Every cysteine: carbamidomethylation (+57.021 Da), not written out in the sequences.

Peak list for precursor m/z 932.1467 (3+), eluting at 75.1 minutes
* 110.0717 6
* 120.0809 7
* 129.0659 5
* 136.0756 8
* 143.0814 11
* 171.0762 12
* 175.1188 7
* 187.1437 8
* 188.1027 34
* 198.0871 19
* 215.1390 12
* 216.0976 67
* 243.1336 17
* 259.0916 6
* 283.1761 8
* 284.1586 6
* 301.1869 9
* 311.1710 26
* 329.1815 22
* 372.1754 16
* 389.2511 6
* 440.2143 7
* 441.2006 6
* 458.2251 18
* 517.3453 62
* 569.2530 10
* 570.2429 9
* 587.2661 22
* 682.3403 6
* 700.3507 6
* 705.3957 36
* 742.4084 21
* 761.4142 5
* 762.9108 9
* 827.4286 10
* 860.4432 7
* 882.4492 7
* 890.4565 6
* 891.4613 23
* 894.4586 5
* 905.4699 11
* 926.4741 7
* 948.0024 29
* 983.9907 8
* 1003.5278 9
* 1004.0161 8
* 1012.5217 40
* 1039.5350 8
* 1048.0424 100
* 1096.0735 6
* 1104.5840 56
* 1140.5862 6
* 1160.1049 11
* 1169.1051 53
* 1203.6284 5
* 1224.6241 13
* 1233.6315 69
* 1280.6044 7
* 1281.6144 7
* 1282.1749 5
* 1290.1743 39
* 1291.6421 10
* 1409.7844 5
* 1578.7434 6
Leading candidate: NTLEEIAELQEDIRHLEEDLRTK
Estimated confidence: firm
Mods: none
Theoretical neutral mass: 2793.4145 Da
Precursor error: +1.4 ppm
Matched intensity: 85%
Backbone bonds with an ion: 14 of 22
Species: Homo sapiens
Order not fixed by the main ion series: N1-T2, I13-L16, E18-D19, L20-K23
Fragment annotation:
ion	m/z
y4	517.3453
y6	761.4142
y7	890.4565
y11	1409.7844
y11++	705.3957
y12++	762.9108
y13++	827.4286
y14++	891.4613
y15++	948.0024
y16++	1012.5217
y17++	1048.0424
y18++	1104.5840
y19++	1169.1051
y20++	1233.6315
y21++	1290.1743
y21+++	860.4432
b2	216.0976
b3	329.1815
b4	458.2251
b5	587.2661
b6	700.3507
y14-H2O++	882.4492
y16-NH3++	1004.0161
y17-NH3++	1039.5350
y18-NH3++	1096.0735
y19-H2O++	1160.1049
y20-H2O++	1224.6241
b2-H2O	198.0871
b3-H2O	311.1710
b4-H2O	440.2143
b4-NH3	441.2006
b5-H2O	569.2530
b5-NH3	570.2429
b6-H2O	682.3403
a2	188.1027
a3	301.1869
prec-NH3+++	926.4741
int. TL-CO	187.1437
int. TL	215.1390
int. LE	243.1336
int. EE	259.0916
int. LEE	372.1754
imm. H	110.0717

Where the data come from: The sample originates from Homo sapiens. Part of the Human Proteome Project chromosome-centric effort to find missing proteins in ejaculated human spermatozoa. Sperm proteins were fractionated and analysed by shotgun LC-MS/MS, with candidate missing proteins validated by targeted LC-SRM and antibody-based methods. Conditions of this sample: material: ejaculated spermatozoa. enzyme=trypsin. Fragmentation by HCD.